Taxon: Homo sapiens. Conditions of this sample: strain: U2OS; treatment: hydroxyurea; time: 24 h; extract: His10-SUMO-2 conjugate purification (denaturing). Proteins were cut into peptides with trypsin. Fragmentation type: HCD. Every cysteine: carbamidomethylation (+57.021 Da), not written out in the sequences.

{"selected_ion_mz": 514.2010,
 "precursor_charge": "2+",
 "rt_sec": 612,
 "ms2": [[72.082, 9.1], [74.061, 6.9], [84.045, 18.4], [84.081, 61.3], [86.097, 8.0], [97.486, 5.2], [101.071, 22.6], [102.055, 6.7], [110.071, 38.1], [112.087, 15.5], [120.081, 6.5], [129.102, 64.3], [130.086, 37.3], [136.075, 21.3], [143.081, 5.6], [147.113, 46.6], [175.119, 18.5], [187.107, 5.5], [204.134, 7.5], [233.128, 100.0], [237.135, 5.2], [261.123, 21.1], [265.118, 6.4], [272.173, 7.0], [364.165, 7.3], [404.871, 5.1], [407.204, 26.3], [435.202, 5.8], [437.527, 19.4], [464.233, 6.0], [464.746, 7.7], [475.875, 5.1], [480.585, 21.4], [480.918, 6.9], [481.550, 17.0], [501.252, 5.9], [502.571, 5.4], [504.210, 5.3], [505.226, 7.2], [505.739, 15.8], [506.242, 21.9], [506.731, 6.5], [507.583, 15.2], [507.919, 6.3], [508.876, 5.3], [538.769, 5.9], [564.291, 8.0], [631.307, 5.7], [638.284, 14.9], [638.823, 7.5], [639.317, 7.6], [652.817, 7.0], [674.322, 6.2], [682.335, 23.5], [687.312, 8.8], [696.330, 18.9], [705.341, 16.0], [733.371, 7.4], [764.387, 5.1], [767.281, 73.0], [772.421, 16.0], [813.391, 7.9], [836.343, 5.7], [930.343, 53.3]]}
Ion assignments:
mz,ion
147.11,y1 +K
204.13,y2 +G
364.17,y3 +C
435.20,y4 +A
767.28,y7 +GCD
930.34,y8 +Y
261.12,b2 +PY
129.10,y1-H2O
130.09,y1-NH3
187.11,y2-NH3
233.13,a2
84.08,imm(K-NH3)
136.08,imm(Y)
Suggested sequence: PYGCDACGK 95%
Mods: only the fixed ones
Chemical formula: C41H62N12O15S2
Theoretical neutral mass: 1026.3899 Da
Mass error: -2.4 ppm
Share of listed intensity explained: 47%
Protein match: Zinc finger protein 865 (ZNF865, P0CJ78)
Residues: 696-704
Species: Homo sapiens
Neutral mass: 1026.387 Da